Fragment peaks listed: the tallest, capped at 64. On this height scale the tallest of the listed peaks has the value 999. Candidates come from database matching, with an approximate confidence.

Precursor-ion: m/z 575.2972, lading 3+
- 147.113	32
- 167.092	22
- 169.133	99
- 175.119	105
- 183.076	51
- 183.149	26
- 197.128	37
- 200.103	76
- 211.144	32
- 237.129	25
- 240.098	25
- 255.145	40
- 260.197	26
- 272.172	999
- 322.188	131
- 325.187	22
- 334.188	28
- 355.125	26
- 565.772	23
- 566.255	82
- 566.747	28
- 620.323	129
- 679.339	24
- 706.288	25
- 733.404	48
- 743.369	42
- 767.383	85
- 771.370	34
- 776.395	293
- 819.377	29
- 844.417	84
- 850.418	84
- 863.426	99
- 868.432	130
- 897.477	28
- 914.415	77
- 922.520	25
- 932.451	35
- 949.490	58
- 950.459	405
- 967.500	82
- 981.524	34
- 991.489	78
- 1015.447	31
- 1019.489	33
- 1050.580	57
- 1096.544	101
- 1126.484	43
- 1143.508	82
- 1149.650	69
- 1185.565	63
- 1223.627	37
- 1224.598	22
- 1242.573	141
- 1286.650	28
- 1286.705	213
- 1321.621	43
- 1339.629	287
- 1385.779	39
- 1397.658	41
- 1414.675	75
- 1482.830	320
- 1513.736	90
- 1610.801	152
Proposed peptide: IPVQTH(cam)FTVEQDPR - fairly confident
Calculated mass: 1722.8689 Da
Backbone bonds with an ion: 9 of 13
Precursor neutral mass: 1722.870 Da
Order not fixed by the main ion series: Q4-T5, V9-D12
Fragment ions:
m/z 175.119: y1+
m/z 272.172: y2+
m/z 743.369: y6+
m/z 844.417: y7+
m/z 991.489: y8+
m/z 1185.565: y9+
m/z 1414.675: y11+
m/z 1513.736: y12+
m/z 1610.801: y13+
m/z 211.144: b2+
m/z 733.404: b6+
m/z 981.524: b8+
m/z 255.145: y2-NH3+
m/z 1397.658: y11-NH3+
m/z 183.149: a2+
m/z 325.187: int(PVQ)
m/z 767.383: int(PVQTH(cam)F)

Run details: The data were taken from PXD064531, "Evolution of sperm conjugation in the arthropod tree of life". The sample: organism: Cuerna striata; material: spermatostyles (pooled from several males); extract: SDS-PAGE gel slice, in-gel tryptic digest; fraction: gel slice 2. Digestion: trypsin. The instrument was Orbitrap Fusion Lumos.